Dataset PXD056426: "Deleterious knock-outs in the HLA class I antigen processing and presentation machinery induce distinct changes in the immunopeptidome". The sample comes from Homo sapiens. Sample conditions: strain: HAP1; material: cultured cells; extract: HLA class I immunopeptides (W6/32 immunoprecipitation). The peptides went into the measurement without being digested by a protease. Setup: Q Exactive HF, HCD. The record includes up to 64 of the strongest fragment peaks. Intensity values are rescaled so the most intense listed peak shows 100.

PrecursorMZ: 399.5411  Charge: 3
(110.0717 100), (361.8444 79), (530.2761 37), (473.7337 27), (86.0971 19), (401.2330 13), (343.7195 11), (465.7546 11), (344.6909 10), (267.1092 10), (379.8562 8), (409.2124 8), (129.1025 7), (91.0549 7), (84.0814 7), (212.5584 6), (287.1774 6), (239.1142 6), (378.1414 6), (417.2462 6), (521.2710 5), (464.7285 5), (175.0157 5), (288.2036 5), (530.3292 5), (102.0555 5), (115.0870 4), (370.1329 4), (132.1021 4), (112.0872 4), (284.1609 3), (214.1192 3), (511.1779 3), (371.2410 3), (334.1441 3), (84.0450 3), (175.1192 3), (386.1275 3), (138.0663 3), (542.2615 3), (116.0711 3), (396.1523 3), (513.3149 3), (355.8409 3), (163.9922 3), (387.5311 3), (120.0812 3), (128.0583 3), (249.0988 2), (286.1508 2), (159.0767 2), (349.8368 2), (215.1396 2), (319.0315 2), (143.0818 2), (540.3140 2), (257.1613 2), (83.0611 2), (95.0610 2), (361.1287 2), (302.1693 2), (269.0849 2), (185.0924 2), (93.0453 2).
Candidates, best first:
#1 HEEDRLERL [confident, 99%]
Mods: none
Elemental formula: C49H81N17O18
Error: +5.8 ppm
Explained intensity: 51%
Bond coverage: 8 of 8
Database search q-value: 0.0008
Protein: Progesterone-induced-blocking factor 1 (PIBF1, Q8WXW3)
Location: 336-344
Taxon: Homo sapiens
Observed mass: 1195.601 Da
Residues whose order the peaks leave open: none
Peak labels:
84.0450,imm E-H2O
86.0971,imm L/I
102.0555,imm E
110.0717,imm H
112.0872,imm R-NH3
132.1021,y1
239.1142,a2
249.0988,b2-H2O
267.1092,b2
286.1508,ER internal
288.2036,y2
334.1441,b5++
343.7195,y5++
378.1414,b3-H2O
396.1523,b3
401.2330,y6++
417.2462,y3
465.7546,y7++
511.1779,b4
521.2710,y8-H2O++
530.2761,y8++
530.3292,y4